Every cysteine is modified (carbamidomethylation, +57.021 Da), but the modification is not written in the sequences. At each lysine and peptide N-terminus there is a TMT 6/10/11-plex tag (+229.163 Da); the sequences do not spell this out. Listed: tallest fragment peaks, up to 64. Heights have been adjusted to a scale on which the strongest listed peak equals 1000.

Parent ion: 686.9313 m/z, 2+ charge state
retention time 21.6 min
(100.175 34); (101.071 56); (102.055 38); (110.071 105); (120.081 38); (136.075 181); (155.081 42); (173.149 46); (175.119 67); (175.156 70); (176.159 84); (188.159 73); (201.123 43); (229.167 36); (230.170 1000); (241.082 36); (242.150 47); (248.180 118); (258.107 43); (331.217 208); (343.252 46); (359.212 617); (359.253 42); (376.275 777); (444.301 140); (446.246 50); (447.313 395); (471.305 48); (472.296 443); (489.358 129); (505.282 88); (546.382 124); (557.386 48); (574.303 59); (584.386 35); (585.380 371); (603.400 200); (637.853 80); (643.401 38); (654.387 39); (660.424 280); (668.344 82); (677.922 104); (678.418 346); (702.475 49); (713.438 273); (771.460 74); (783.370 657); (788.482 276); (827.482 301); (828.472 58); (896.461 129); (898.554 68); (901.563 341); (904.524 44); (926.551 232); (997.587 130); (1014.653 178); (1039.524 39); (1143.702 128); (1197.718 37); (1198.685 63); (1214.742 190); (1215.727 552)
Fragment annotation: 376.28 -> y1 +K | 447.31 -> y2 +A | 546.38 -> y3 +V | 660.42 -> y4 +N | 788.48 -> y5 +Q | 901.56 -> y6 +L | 1014.65 -> y7 +I | 359.21 -> b1 +E | 472.30 -> b2 +I | 585.38 -> b3 +L | 713.44 -> b4 +Q | 827.48 -> b5 +N | 926.55 -> b6 +V | 997.59 -> b7 +A | 643.40 -> y4-NH3 | 771.46 -> y5-NH3 | 331.22 -> a1 | 444.30 -> a2 | 557.39 -> a3 | 898.55 -> a6 | 677.92 -> precursor-H2O(2+) | 678.42 -> precursor-NH3(2+) | 242.15 -> int. LQ | 101.07 -> imm Q | 102.06 -> imm E | 230.17 -> tag ion
Match: EILQNVAK
Conf.: 99%
Runners-up: none
Modified residues: only the fixed ones
Elemental formula: C56[13C]8H111N13[15N]2O17
Bond coverage: 7 of 7
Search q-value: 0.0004
Source protein: RPTOR independent companion of MTOR complex 2 (RICTOR, A0A8V0YDR8)
Stretches of unproven order: none

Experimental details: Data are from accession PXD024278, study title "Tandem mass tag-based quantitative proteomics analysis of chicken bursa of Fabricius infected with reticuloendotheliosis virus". Sample from Gallus gallus. The sample: strain: specific-pathogen-free chicken; material: bursa of Fabricius; fraction: 5. Digestion protease: trypsin. Spectra from Q Exactive Plus, fragmentation method HCD.